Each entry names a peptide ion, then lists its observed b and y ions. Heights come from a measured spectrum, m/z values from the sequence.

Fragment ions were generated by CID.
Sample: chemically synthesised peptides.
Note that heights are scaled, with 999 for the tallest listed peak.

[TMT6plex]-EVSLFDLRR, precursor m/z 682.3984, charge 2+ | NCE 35
331.220: 37 (y2)
359.213: 162 (b1)
444.304: 537 (y3)
458.281: 75 (b2)
503.296: 150 (y8^2+)
545.313: 37 (b3)
559.331: 25 (y4)
595.343: 400 (b8^2+)
658.397: 62 (b4)
805.466: 37 (b5)
906.516: 50 (y7)
920.493: 999 (b6)
1005.584: 112 (y8)
1033.577: 37 (b7)
1189.678: 861 (b8)

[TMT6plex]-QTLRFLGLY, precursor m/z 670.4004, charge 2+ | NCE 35
295.165: 40 (y2)
352.187: 10 (y3)
358.229: 170 (b1)
364.734: 240 (b4^2+)
384.724: 40 (y6^2+)
438.269: 80 (b5^2+)
441.266: 20 (y7^2+)
459.276: 110 (b2)
465.271: 20 (y4)
494.811: 190 (b6^2+)
523.321: 569 (b7^2+)
572.361: 100 (b3)
579.863: 999 (b8^2+)
612.339: 20 (y5)
728.462: 90 (b4)
768.440: 100 (y6)
875.530: 30 (b5)
881.524: 160 (y7)
982.572: 400 (y8)
988.614: 90 (b6)
1045.636: 160 (b7)
1158.720: 80 (b8)

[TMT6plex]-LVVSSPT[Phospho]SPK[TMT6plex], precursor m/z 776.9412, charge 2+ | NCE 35
343.254: 170 (b1)
376.276: 450 (y1)
442.323: 240 (b2)
473.328: 719 (y2)
541.391: 370 (b3)
556.284: 20 (y8^2+)
560.361: 999 (y3)
605.818: 20 (y9^2+)
628.423: 230 (b4)
715.455: 569 (b5)
741.375: 230 (y4)
812.508: 90 (b6)
838.427: 150 (y5)
925.459: 60 (y6)
993.522: 80 (b7)
1012.491: 160 (y7)
1080.554: 50 (b8)
1111.560: 100 (y8)
1177.607: 80 (b9)
1210.628: 60 (y9)

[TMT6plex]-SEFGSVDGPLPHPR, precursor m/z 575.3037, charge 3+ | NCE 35
175.119: 33 (y1)
253.645: 178 (y4^2+)
272.172: 333 (y2)
317.202: 11 (b1)
444.738: 155 (y8^2+)
446.245: 89 (b2)
494.272: 67 (y9^2+)
506.283: 999 (y4)
537.788: 55 (y10^2+)
566.299: 44 (y11^2+)
593.313: 144 (b3)
619.367: 89 (y5)
639.833: 33 (y12^2+)
650.335: 111 (b4)
704.354: 22 (y13^2+)
716.420: 389 (y6)
726.870: 577 (b12^2+)
737.367: 322 (b5)
773.442: 200 (y7)
775.396: 44 (b13^2+)
836.435: 155 (b6)
888.469: 222 (y8)
951.462: 477 (b7)
1008.484: 189 (b8)
1218.620: 67 (b10)

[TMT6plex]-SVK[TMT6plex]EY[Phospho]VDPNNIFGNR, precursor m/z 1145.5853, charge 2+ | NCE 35
493.252: 10 (y4)
720.379: 20 (y6)
773.529: 30 (b3)
902.571: 30 (b4)
931.474: 999 (y8)
937.954: 20 (y13^2+)
987.488: 10 (y14^2+)
1046.501: 30 (y9)
1058.529: 10 (b14^2+)
1244.669: 30 (b6)
1359.696: 739 (b7)
1388.599: 10 (y11)

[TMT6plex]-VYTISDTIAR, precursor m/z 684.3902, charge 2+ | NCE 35
246.156: 10 (y2)
329.239: 220 (b1)
359.240: 20 (y3)
460.288: 999 (y4)
492.302: 140 (b2)
575.315: 60 (y5)
593.350: 130 (b3)
662.347: 370 (y6)
706.434: 120 (b4)
775.431: 90 (y7)
793.466: 50 (b5)
876.479: 160 (y8)
908.493: 879 (b6)
1009.540: 130 (b7)
1039.542: 509 (y9)
1122.624: 70 (b8)
1193.661: 110 (b9)

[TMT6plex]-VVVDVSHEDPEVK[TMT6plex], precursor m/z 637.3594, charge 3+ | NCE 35
329.239: 20 (b1)
351.223: 10 (y4^2+)
376.276: 60 (y1)
428.307: 20 (b2)
475.344: 70 (y2)
483.285: 90 (b7^2+)
527.375: 20 (b3)
541.788: 80 (y7^2+)
547.806: 190 (b8^2+)
585.304: 20 (y8^2+)
604.387: 50 (y3)
605.319: 999 (b9^2+)
642.402: 130 (b4)
653.846: 10 (b10^2+)
701.440: 719 (y4)
718.367: 40 (b11^2+)
741.471: 70 (b5)
767.901: 50 (b12^2+)
791.420: 20 (y12^2+)
816.466: 160 (y5)
828.503: 140 (b6)
945.509: 70 (y6)
1209.631: 20 (b9)

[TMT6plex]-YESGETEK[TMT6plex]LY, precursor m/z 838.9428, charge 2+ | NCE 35
393.234: 130 (b1)
522.276: 290 (b2)
609.308: 80 (b3)
652.423: 290 (y3)
666.330: 50 (b4)
691.864: 949 (b8^2+)
748.406: 999 (b9^2+)
781.466: 80 (y4)
795.372: 250 (b5)
882.513: 230 (y5)
896.420: 60 (b6)
1011.556: 30 (y6)
1025.463: 260 (b7)
1068.578: 140 (y7)
1155.609: 350 (y8)
1284.652: 180 (y9)

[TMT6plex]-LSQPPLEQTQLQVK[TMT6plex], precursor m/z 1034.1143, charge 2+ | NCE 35
343.254: 111 (b1)
376.276: 296 (y1)
430.286: 296 (b2)
475.344: 148 (y2)
558.345: 629 (b3)
601.851: 999 (y8^2+)
603.403: 185 (y3)
655.398: 37 (b4)
658.393: 74 (y9^2+)
706.919: 37 (y10^2+)
716.487: 222 (y4)
755.446: 740 (y11^2+)
819.475: 37 (y12^2+)
844.545: 111 (y5)
862.991: 111 (y13^2+)
865.534: 111 (b6)
945.593: 259 (y6)
994.577: 333 (b7)
1073.652: 185 (y7)
1122.636: 111 (b8)
1202.694: 111 (y8)
1223.683: 74 (b9)
1315.778: 37 (y9)
1351.742: 74 (b10)
1412.831: 111 (y10)
1464.826: 74 (b11)
1509.884: 777 (y11)
1592.885: 111 (b12)
1691.953: 111 (b13)
1724.974: 111 (y13)

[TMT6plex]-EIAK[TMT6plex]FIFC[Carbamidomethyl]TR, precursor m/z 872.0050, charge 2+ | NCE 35
276.167: 42 (y2)
359.213: 416 (b1)
436.197: 146 (y3)
472.297: 281 (b2)
524.334: 187 (b5^2+)
543.334: 135 (b3)
580.876: 260 (b6^2+)
583.266: 406 (y4)
600.842: 114 (y7^2+)
636.360: 208 (y8^2+)
654.410: 270 (b7^2+)
692.902: 999 (y9^2+)
696.350: 260 (y5)
734.425: 385 (b8^2+)
784.949: 354 (b9^2+)
843.418: 708 (y6)
900.592: 302 (b4)
1047.660: 291 (b5)
1160.744: 437 (b6)
1200.676: 281 (y7)
1271.713: 510 (y8)
1307.813: 239 (b7)
1384.797: 468 (y9)
1467.843: 73 (b8)
1568.891: 354 (b9)

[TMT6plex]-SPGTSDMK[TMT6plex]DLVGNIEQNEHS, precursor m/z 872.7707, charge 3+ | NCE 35
317.202: 130 (b1)
372.151: 30 (y3)
471.276: 20 (b3)
486.194: 40 (y4)
572.324: 30 (b4)
614.253: 70 (y5)
620.302: 10 (y11^2+)
631.844: 80 (b8^2+)
659.356: 30 (b5)
677.815: 30 (y12^2+)
689.358: 509 (b9^2+)
743.295: 130 (y6)
745.900: 390 (b10^2+)
774.383: 440 (b6)
795.434: 709 (b11^2+)
823.945: 150 (b12^2+)
856.380: 90 (y7)
880.966: 250 (b13^2+)
905.424: 40 (b7)
921.964: 380 (y14^2+)
937.508: 420 (b14^2+)
970.422: 30 (y8)
979.478: 20 (y15^2+)
1002.030: 599 (b15^2+)
1022.994: 30 (y16^2+)
1027.444: 210 (y9)
1066.059: 340 (b16^2+)
1073.518: 10 (y17^2+)
1102.029: 60 (y18^2+)
1123.080: 320 (b17^2+)
1126.512: 90 (y10)
1150.555: 250 (y19^2+)
1187.602: 999 (b18^2+)
1239.596: 150 (y11)
1354.623: 20 (y12)
1377.708: 40 (b9)
1589.861: 30 (b11)

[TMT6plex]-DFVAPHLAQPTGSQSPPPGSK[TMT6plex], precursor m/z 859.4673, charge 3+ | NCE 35
309.195: 40 (y4^2+)
345.197: 80 (b1)
357.721: 90 (y5^2+)
376.276: 140 (y1)
406.247: 340 (y6^2+)
448.745: 250 (b6^2+)
449.763: 60 (y7^2+)
463.308: 20 (y2)
492.266: 30 (b2)
505.287: 260 (b7^2+)
520.329: 80 (y3)
540.806: 210 (b8^2+)
557.309: 10 (y9^2+)
585.819: 30 (y10^2+)
591.334: 130 (b3)
604.835: 769 (b9^2+)
617.382: 210 (y4)
653.361: 40 (b10^2+)
662.371: 260 (b4)
684.870: 480 (y12^2+)
703.885: 80 (b11^2+)
714.435: 280 (y5)
732.396: 140 (b12^2+)
748.899: 70 (y13^2+)
759.424: 30 (b5)
775.912: 140 (b13^2+)
784.418: 130 (y14^2+)
811.488: 999 (y6)
839.941: 390 (b14^2+)
840.960: 290 (y15^2+)
883.457: 849 (b15^2+)
896.483: 110 (b6)
898.520: 300 (y7)
909.489: 20 (y16^2+)
931.984: 100 (b16^2+)
958.015: 90 (y17^2+)
980.510: 50 (b17^2+)
993.534: 40 (y18^2+)
1009.567: 120 (b7)
1026.578: 70 (y8)
1029.036: 30 (b18^2+)
1043.068: 20 (y19^2+)
1057.547: 30 (b19^2+)
1080.604: 130 (b8)
1101.063: 50 (b20^2+)
1113.610: 80 (y9)
1116.602: 70 (y20^2+)
1170.632: 70 (y10)
1208.662: 370 (b9)
1271.679: 30 (y11)
1368.732: 300 (y12)
1463.784: 10 (b12)
1496.791: 10 (y13)
1567.828: 20 (y14)
1765.907: 50 (b15)

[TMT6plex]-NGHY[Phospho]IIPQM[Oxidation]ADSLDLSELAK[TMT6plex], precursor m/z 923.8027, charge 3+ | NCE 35
344.213: 20 (b1)
345.223: 10 (y4^2+)
376.276: 200 (y1)
391.165: 10 (b4^2+)
401.235: 20 (b2)
445.281: 20 (y6^2+)
447.313: 180 (y2)
502.795: 10 (y7^2+)
504.249: 30 (b6^2+)
538.294: 20 (b3)
559.337: 60 (y8^2+)
560.397: 140 (y3)
602.853: 10 (y9^2+)
616.805: 20 (b8^2+)
660.366: 10 (y10^2+)
689.440: 100 (y4)
690.323: 70 (b9^2+)
725.841: 40 (b10^2+)
769.403: 40 (y12^2+)
776.472: 210 (y5)
781.323: 60 (b4)
783.355: 100 (b11^2+)
826.871: 60 (b12^2+)
833.432: 30 (y13^2+)
881.958: 999 (y14^2+)
883.413: 360 (b13^2+)
889.556: 160 (y6)
894.407: 130 (b5)
938.500: 50 (y15^2+)
940.926: 160 (b14^2+)
997.468: 200 (b15^2+)
1004.583: 130 (y7)
1007.491: 749 (b6)
1040.984: 20 (b16^2+)
1104.544: 20 (b7)
1105.505: 180 (b17^2+)
1116.557: 20 (y17^2+)
1117.667: 60 (y8)
1162.048: 290 (b18^2+)
1197.566: 210 (b19^2+)
1204.699: 80 (y9)
1213.597: 10 (y19^2+)
1232.603: 20 (b8)
1319.726: 40 (y10)
1390.763: 40 (y11)
1537.798: 10 (y12)

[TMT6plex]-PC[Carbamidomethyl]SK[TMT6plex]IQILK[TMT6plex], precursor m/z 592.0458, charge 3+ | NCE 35
188.642: 38 (y1^2+)
327.223: 13 (b1)
365.755: 13 (y4^2+)
376.276: 563 (y1)
466.275: 743 (b4^2+)
487.254: 77 (b2)
489.360: 743 (y2)
522.817: 704 (b5^2+)
574.286: 282 (b3)
600.926: 141 (y6^2+)
602.444: 435 (y3)
643.389: 999 (b7^2+)
644.442: 397 (y7^2+)
699.931: 704 (b8^2+)
724.457: 243 (y8^2+)
730.502: 538 (y4)
843.586: 192 (y5)
931.544: 38 (b4)
1044.628: 38 (b5)
1172.686: 26 (b6)
1285.770: 26 (b7)
1398.854: 13 (b8)
1447.907: 13 (y8)